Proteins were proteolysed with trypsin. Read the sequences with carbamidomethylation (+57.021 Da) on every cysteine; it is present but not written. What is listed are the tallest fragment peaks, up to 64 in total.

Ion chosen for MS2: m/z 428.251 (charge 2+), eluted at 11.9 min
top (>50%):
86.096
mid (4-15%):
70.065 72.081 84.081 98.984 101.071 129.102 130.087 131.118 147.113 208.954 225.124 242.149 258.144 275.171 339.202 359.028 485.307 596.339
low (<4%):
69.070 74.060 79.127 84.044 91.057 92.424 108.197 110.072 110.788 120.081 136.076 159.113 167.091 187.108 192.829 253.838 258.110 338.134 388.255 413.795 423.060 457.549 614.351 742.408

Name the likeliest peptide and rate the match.
IQEPLQK
Assignment confidence: 0.99

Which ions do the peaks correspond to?
86.096 is Imm-L/I, 485.307 is y4, 70.065 is Imm-P, 242.149 is b2, 84.081 is Imm-K-NH3, 129.102 is y1-H2O, 596.339 is y5-H2O, 147.113 is y1, 101.071 is Imm-Q, 130.087 is y1-NH3, 339.202 is int. PLQ, 225.124 is b2-NH3, 258.144 is y2-NH3, 275.171 is y2, 84.044 is Imm-E-H2O, 742.408 is y6, 388.255 is y3, 258.110 is int. QE, 614.351 is y5

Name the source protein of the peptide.
Protein phosphatase CheZ (cheZ, O24976, Helicobacter pylori), residues 126 to 132.

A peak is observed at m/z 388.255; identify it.
At m/z 388.255 the ion is y3, which denotes the last 3 residues (LQK), charge 1+.

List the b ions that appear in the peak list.
b2.

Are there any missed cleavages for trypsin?
The peptide contains none.